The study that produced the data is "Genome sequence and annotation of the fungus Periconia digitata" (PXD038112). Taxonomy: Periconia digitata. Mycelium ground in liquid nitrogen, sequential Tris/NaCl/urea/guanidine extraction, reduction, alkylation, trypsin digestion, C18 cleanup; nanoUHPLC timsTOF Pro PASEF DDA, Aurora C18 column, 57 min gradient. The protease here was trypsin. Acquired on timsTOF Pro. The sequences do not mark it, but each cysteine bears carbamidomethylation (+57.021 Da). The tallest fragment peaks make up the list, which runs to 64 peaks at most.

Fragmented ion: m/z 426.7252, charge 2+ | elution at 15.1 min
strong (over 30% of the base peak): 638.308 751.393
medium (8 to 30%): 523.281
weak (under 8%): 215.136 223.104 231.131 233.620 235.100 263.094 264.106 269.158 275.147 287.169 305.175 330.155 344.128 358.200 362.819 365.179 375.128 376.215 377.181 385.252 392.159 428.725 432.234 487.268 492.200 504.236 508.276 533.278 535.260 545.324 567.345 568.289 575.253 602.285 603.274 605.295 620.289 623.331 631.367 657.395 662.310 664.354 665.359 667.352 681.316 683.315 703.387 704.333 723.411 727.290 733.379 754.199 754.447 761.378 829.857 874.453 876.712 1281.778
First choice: TIDFAGTK (high)
Mods: none | Chemical formula: C38H61N9O13 | Precursor mass error: -3.6 ppm | Intensity explained: 62% | Bond coverage: 6 of 7 | Protein match: Ketol-acid reductoisomerase, mitochondrial (PDIGIT_LOCUS3284, A0A9W4XM89) | Residues: 61-68 | Protein's organism: Periconia digitata | Precursor neutral mass: 851.436 Da | Residues whose order the peaks leave open: T7-K8
Assignments: 215.136 = b2; 231.131 = y2-NH3; 287.169 = y3-H2O; 305.175 = y3; 358.200 = y4-H2O; 376.215 = y4; 377.181 = int(FAGT); 523.281 = y5; 605.295 = b6; 620.289 = y6-H2O; 638.308 = y6; 733.379 = y7-H2O; 751.393 = y7